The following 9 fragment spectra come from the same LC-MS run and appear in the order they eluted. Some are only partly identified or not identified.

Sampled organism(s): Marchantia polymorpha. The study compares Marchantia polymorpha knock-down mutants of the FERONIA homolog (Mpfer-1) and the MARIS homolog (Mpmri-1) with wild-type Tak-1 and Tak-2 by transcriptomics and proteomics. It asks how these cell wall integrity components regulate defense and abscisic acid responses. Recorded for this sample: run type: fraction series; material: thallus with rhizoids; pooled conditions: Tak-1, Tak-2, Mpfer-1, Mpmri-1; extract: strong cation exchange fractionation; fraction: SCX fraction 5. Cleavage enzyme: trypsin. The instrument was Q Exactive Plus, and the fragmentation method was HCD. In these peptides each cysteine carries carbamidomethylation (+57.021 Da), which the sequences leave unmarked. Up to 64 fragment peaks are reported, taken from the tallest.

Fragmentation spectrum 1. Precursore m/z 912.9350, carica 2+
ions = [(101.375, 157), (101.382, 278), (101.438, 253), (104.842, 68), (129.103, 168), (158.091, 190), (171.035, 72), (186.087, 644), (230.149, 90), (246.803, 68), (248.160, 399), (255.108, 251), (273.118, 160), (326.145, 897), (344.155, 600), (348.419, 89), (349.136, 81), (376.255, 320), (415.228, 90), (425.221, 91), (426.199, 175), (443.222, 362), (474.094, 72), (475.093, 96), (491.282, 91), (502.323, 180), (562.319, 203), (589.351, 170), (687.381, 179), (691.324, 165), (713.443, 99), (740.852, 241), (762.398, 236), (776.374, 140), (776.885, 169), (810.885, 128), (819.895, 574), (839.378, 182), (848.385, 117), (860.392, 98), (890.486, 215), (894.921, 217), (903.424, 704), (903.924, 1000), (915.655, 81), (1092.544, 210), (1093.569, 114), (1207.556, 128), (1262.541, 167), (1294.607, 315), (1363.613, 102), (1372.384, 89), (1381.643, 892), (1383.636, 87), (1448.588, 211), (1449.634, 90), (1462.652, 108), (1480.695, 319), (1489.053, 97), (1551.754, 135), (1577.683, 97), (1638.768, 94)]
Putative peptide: NASAVSSDSDKAEADKTK at M+1
Assignment confidence: near certain
Other candidates: n/a
Calculated monoisotopic mass: 1822.8545 Da
Matched intensity: 77%
Taxon: Marchantia polymorpha
Residues the ladder does not order: N1-A2, S9-D10, A12-E13
Identified fragments: precursor-NH3^2 at 903.924, b4-H2O at 326.145, y13 at 1381.643, precursor-H2O^2 at 903.424, b2 at 186.087, b4 at 344.155, y16^2 at 819.895, y2 at 248.160, b5 at 443.222, y3 at 376.255, y14 at 1480.695, y12 at 1294.607, b3-H2O at 255.108, y14^2 at 740.852, y7 at 762.398, y8 at 890.486, b15 at 1448.588, y10 at 1092.544, y5 at 562.319, a2 at 158.091, b17^2 at 839.378, b5-NH3 at 426.199, y1-H2O at 129.103, b13 at 1262.541, y13^2 at 691.324, b3 at 273.118, y15^2 at 776.374, y15 at 1551.754, y16-H2O^2 at 810.885, y11 at 1207.556, y13-H2O at 1363.613, y16 at 1638.768, y4 at 491.282, b5-H2O at 425.221, a5 at 415.228, y2-H2O at 230.149

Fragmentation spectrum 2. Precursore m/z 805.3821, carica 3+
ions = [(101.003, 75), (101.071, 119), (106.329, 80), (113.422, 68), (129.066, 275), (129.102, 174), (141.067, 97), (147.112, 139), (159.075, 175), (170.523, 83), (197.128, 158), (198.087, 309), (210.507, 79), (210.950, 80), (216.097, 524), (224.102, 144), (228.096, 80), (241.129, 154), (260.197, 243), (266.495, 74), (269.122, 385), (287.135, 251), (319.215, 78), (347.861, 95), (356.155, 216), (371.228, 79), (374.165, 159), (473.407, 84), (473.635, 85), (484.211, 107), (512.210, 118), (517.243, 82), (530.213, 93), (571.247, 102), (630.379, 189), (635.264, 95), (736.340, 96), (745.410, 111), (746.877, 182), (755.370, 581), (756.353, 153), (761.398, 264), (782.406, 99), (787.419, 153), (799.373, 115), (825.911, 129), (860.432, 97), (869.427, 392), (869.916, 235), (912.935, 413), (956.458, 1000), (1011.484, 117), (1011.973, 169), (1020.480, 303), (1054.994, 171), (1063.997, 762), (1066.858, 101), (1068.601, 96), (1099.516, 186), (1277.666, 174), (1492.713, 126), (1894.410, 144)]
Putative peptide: GASASQSSSSASQSTTKDDGALEIK at M+1
Assignment confidence: near certain
Other candidates: n/a
Calculated monoisotopic mass: 2412.1252 Da
Matched intensity: 68%
Taxon: Marchantia polymorpha
Residues the ladder does not order: G1-A2, S12-Q13, S14-K17, G20-E23
Identified fragments: y19^2 at 956.458, y21^2 at 1063.997, b3 at 216.097, y18^2 at 912.935, y17^2 at 869.427, b4-H2O at 269.122, b3-H2O at 198.087, y20^2 at 1020.480, b2 at 129.066, b4 at 287.135, y2 at 260.197, b5-H2O at 356.155, y6 at 630.379, y22^2 at 1099.516, y14^2 at 746.877, int. AS at 159.075, y12 at 1277.666, y1-H2O at 129.102, y21-H2O^2 at 1054.994, y20-NH3^2 at 1011.973, b5 at 374.165, y1 at 147.112, y16^2 at 825.911, a2 at 101.071, y20-H2O^2 at 1011.484, precursor-NH3^3 at 799.373, y7 at 745.410, b6-H2O at 484.211, b7-H2O at 571.247, y15^2 at 782.406, int. AS-H2O at 141.067, y8 at 860.432, y3-H2O at 371.228

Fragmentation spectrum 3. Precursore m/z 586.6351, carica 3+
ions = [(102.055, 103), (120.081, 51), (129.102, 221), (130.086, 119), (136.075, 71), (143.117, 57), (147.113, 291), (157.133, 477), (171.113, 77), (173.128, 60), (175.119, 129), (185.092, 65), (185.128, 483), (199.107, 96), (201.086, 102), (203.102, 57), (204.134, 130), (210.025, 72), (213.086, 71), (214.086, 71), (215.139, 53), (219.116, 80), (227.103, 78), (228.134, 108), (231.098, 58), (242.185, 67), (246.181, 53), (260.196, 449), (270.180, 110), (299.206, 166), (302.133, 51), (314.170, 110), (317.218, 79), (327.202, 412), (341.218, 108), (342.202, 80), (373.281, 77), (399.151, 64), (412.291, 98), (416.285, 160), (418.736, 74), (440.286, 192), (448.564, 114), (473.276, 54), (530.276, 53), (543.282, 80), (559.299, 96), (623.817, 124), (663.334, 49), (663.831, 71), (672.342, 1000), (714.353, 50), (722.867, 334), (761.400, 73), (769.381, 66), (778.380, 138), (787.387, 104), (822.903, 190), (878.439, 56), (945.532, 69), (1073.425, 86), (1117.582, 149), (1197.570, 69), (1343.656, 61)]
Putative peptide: LAETPEGDNSQKDLLK
Assignment confidence: near certain
Other candidates: n/a
Calculated monoisotopic mass: 1756.8843 Da
Precursor mass error: -0.5 ppm
Matched intensity: 65%
Specificity: one end was not made by the enzyme
Residues the ladder does not order: G7-D8, N9-D13
Identified fragments: y12^2 at 672.342, b2 at 185.128, a2 at 157.133, y2 at 260.196, y13^2 at 722.867, y1 at 147.113, y1-H2O at 129.102, y15^2 at 822.903, y10 at 1117.582, y14-H2O^2 at 778.380, y11^2 at 623.817, y1-NH3 at 130.086, b3 at 314.170, y14^2 at 787.387, E immonium at 102.055, int. AE at 201.086, int. TP at 199.107, y10^2 at 559.299, int. DLL at 342.202, int. PE at 227.103, int. TP-CO at 171.113, y3 at 373.281, int. ET-H2O at 213.086, y12-NH3^2 at 663.831, y8 at 945.532, y2-H2O at 242.185, int. PEGD at 399.151, int. ET at 231.098, int. ET-CO at 203.102, y8^2 at 473.276, int. AET at 302.133, y13-NH3^2 at 714.353, y12-H2O^2 at 663.334

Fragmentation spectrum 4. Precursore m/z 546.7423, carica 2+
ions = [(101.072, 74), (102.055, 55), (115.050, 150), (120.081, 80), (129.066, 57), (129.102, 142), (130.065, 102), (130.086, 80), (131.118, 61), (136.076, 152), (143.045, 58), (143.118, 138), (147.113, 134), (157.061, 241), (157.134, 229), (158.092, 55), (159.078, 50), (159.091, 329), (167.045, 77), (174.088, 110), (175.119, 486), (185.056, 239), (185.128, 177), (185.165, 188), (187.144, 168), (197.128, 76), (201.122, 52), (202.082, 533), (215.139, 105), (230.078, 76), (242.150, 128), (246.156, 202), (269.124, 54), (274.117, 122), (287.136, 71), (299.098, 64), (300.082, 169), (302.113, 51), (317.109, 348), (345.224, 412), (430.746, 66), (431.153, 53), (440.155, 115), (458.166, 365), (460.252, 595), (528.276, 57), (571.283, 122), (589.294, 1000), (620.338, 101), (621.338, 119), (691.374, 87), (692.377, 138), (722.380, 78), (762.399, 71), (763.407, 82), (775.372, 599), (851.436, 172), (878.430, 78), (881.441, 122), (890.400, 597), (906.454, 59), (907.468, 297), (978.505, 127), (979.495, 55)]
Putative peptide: SNDWEDVAR at M+1
Assignment confidence: near certain
Other candidates: n/a
Calculated monoisotopic mass: 1090.4680 Da
Matched intensity: 55%
Residues the ladder does not order: S1-N2
Identified fragments: y5 at 589.294, y6 at 775.372, y7 at 890.400, y4 at 460.252, b2 at 202.082, y1 at 175.119, y3 at 345.224, b3 at 317.109, W immonium at 159.091, b2-NH3 at 185.056, y2 at 246.156, b3-NH3 at 300.082, y5-H2O at 571.283, int. DW-CO at 274.117, a2 at 174.088, int. ND at 230.078, b3-H2O at 299.098, E immonium at 102.055, y1-NH3 at 158.092, int. DWE at 431.153, int. DW at 302.113

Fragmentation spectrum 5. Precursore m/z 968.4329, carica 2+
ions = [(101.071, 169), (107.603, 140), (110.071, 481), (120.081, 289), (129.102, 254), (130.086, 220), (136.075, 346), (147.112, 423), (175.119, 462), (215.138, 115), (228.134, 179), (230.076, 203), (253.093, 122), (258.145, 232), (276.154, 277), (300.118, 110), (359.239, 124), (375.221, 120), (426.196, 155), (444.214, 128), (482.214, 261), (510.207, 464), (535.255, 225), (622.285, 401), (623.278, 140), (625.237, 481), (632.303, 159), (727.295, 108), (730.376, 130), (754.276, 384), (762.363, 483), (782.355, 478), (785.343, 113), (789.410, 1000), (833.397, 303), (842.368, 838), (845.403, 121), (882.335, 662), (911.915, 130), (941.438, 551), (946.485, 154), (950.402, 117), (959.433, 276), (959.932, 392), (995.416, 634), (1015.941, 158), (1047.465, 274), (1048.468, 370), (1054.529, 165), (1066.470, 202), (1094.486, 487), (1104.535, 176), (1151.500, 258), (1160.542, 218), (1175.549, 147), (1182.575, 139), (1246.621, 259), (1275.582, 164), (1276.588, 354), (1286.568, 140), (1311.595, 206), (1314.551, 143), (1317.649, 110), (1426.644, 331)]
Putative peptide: AN(-nh3)GFHDEQIVGYSCVEK
Assignment confidence: likely
Other candidates: n/a
Identified fragments: y7 at 842.368, b8 at 882.335, b9 at 995.416, y8 at 941.438, b10 at 1094.486, H immonium at 110.071, b6 at 625.237, y13^2 at 782.355, b5 at 510.207, y1 at 147.112, y5 at 622.285, b7 at 754.276, Y immonium at 136.075, y12 at 1426.644, F immonium at 120.081, y2 at 276.154, a5 at 482.214, b11 at 1151.500, y1-H2O at 129.102, y2-H2O at 258.145, y4 at 535.255, y1-NH3 at 130.086, Q immonium at 101.071, y9 at 1054.529, y10 at 1182.575, int. HD at 253.093, y3 at 375.221, y6 at 785.343

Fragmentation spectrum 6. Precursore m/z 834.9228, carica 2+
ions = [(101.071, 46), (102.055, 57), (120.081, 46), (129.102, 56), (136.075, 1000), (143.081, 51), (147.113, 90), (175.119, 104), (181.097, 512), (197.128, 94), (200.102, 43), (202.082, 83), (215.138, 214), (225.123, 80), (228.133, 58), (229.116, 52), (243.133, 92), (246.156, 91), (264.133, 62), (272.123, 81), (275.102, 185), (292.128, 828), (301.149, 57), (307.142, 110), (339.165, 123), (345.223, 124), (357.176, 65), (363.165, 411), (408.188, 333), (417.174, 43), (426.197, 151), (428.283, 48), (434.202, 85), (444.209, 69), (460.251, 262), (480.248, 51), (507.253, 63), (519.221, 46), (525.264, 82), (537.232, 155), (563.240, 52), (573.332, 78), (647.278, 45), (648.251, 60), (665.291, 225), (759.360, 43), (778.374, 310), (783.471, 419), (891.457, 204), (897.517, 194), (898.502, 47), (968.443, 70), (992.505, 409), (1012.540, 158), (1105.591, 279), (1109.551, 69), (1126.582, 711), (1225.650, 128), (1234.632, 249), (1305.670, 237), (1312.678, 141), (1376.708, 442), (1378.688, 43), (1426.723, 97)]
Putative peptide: YQAAELTLLQETCK at M+1
Assignment confidence: near certain
Other candidates: n/a
Calculated monoisotopic mass: 1666.8236 Da
Matched intensity: 61%
Taxon: Marchantia polymorpha
Residues the ladder does not order: Y1-Q2
Identified fragments: Y immonium at 136.075, b2 at 292.128, y12 at 1376.708, b3 at 363.165, y8 at 992.505, y3 at 408.188, y6 at 778.374, y9 at 1105.591, y10 at 1234.632, y11 at 1305.670, y5 at 665.291, int. LT at 215.138, y7 at 891.457, b2-NH3 at 275.102, y4 at 537.232, y2 at 307.142, int. LT-H2O at 197.128, int. EL at 243.133, y1 at 147.113, b4 at 434.202, int. AAE at 272.123, int. EL-H2O at 225.123, a2 at 264.133, E immonium at 102.055, y1-H2O at 129.102, b5 at 563.240, int. AA at 143.081, y4-H2O at 519.221, Q immonium at 101.071, y5-H2O at 647.278, int. QA at 200.102, b7-H2O at 759.360, b4-NH3 at 417.174

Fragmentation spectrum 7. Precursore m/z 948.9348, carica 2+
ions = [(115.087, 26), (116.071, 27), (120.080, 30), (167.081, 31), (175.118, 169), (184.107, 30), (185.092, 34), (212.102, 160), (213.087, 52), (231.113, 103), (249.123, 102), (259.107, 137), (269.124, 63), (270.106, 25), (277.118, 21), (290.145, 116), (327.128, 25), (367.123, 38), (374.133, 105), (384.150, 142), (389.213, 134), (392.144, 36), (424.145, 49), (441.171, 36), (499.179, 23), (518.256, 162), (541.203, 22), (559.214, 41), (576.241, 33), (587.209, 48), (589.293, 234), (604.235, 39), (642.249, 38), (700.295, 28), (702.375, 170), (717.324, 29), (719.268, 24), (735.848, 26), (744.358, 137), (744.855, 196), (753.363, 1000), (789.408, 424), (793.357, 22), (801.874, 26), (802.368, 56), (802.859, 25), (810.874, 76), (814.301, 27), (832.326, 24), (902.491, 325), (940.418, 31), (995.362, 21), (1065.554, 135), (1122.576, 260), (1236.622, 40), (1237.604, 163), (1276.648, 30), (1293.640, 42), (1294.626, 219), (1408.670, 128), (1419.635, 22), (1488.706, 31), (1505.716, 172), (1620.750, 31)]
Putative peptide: EFDPNGN(deam)GYLSLAEVDR
Assignment confidence: very likely
Other candidates: EFDPN(deam)GNGYLSLAEVDR (long shot)
Localization is not certain.
Calculated monoisotopic mass: 1895.8537 Da
Precursor mass error: +0.7 ppm
Matched intensity: 87%
Taxon: Marchantia polymorpha
Residues the ladder does not order: E1-F2
Identified fragments, assuming the first: y14^2 at 753.363, y7 at 789.408, y8 at 902.491, y10 at 1122.576, y5 at 589.293, y12 at 1294.626, y14-NH3^2 at 744.855, y14 at 1505.716, y6 at 702.375, y1 at 175.118, y11 at 1237.604, y4 at 518.256, int. PN at 212.102, int. DPNG at 384.150, y14-H2O^2 at 744.358, b2-H2O at 259.107, y9 at 1065.554, y3 at 389.213, y13 at 1408.670, y2 at 290.145, b3-H2O at 374.133, a2 at 249.123, y15^2 at 810.874, int. PNG at 269.124, y15-NH3^2 at 802.368, int. DP at 213.087, int. PNGN(deam)GY at 604.235, b6-H2O at 642.249, b3 at 392.144, int. PNGN(deam)G at 441.171, int. DP-CO at 185.092, precursor-NH3^2 at 940.418, y15 at 1620.750, F immonium at 120.080, int. PN-CO at 184.107, b8-H2O at 814.301, y15-H2O^2 at 801.874, int. DPN at 327.128, b9 at 995.362, b2 at 277.118

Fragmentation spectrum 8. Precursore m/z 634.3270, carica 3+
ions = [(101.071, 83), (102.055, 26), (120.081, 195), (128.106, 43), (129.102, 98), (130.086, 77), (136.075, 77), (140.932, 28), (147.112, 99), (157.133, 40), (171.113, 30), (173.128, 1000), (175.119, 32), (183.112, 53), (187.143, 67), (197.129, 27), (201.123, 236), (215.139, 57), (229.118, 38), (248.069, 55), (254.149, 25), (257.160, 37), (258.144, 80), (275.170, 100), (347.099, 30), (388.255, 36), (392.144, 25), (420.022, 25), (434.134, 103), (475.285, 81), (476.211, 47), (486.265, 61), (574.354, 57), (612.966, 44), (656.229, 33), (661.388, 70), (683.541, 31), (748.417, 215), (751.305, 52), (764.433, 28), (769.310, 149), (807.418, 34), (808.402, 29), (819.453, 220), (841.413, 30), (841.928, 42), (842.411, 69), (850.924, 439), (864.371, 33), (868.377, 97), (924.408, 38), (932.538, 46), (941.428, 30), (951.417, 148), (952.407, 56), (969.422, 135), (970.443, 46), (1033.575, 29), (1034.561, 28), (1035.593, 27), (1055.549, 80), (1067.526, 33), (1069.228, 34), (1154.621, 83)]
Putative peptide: TVSCADIVTLASSVSIQK plus a sodium ion in place of a proton (+21.982 Da), site not determined
Assignment confidence: very likely
Other candidates: n/a
Taxon: Marchantia polymorpha
Identified fragments: a2 at 173.128, y16^2 at 850.924, b2 at 201.123, y8 at 819.453, y7 at 748.417, b7 at 769.310, b9-H2O at 951.417, b9 at 969.422, y2 at 275.170, y1 at 147.112, y1-H2O at 129.102, b8 at 868.377, Q immonium at 101.071, y4 at 475.285, y2-NH3 at 258.144, y1-NH3 at 130.086, y6 at 661.388, y16-NH3^2 at 842.411, int. TL-CO at 187.143, int. TL at 215.139, y5 at 574.354, int. SC at 248.069, b2-H2O at 183.112, b7-H2O at 751.305, y9 at 932.538, y2-H2O at 257.160, y3 at 388.255, b6 at 656.229, a9 at 941.428, y10 at 1033.575, int. TL-H2O at 197.129

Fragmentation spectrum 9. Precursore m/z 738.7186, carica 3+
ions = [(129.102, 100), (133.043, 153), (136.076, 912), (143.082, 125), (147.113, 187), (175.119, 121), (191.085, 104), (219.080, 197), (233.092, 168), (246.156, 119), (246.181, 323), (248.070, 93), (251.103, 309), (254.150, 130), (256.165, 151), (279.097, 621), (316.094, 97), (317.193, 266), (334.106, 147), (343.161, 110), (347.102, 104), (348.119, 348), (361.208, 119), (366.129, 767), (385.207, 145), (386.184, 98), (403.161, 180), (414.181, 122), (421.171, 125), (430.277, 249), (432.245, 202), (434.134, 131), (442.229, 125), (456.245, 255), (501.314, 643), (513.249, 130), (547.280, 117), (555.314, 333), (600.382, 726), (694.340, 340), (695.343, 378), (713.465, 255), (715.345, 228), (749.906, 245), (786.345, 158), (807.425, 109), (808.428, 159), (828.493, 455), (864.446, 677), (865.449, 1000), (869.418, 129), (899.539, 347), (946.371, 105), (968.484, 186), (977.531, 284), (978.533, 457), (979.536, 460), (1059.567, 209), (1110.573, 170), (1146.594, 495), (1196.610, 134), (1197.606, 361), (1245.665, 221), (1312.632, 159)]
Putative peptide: AAIEAVCPGVVSCADIVAIAAR at M+1
Assignment confidence: near certain
Other candidates: n/a
Calculated monoisotopic mass: 2212.1344 Da
Matched intensity: 36%
Taxon: Marchantia polymorpha
Residues the ladder does not order: P8-G9, C13-A14
Identified fragments: y6 at 600.382, y5 at 501.314, y11 at 1146.594, y8 at 828.493, b6 at 555.314, y3 at 317.193, y7 at 713.465, b5 at 456.245, y4 at 430.277, y15^2 at 749.906, b7 at 715.345, y12 at 1245.665, y10 at 1059.567, b10 at 968.484, C(cam) immonium at 133.043, b3 at 256.165, b4 at 385.207, int. SCAD at 434.134, int. PGV at 254.150, b9 at 869.418, b2 at 143.082, int. VCPG at 414.181, y1 at 175.119, y2 at 246.156, int. CAD at 347.102